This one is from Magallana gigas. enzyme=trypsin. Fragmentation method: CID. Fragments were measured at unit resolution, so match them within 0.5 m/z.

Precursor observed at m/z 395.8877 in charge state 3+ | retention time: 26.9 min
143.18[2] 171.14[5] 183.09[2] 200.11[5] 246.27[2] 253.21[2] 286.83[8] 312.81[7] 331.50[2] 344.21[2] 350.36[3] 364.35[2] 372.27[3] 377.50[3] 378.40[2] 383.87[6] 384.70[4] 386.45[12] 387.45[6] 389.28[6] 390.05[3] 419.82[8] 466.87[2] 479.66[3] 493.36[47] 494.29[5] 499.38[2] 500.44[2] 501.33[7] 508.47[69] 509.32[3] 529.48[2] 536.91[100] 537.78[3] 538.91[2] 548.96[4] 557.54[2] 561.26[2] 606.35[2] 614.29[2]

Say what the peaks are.
344.21 (y6^2); 508.47 (y10^2); 536.91 (y11^2); 171.14 (b2); 614.29 (b7)

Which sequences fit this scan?
LGGGVDDSKPIK 0.99

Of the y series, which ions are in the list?
y6, y10 and y11.

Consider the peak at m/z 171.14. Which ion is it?
Ion b2 is the peak at m/z 171.14: the first 2 residues (LG), charge 1+.

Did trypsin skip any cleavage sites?
There are none.

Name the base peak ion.
The peak at m/z 536.91 is assigned to y11^2, which represents the last 11 residues (GGGVDDSKPIK), charge 2+.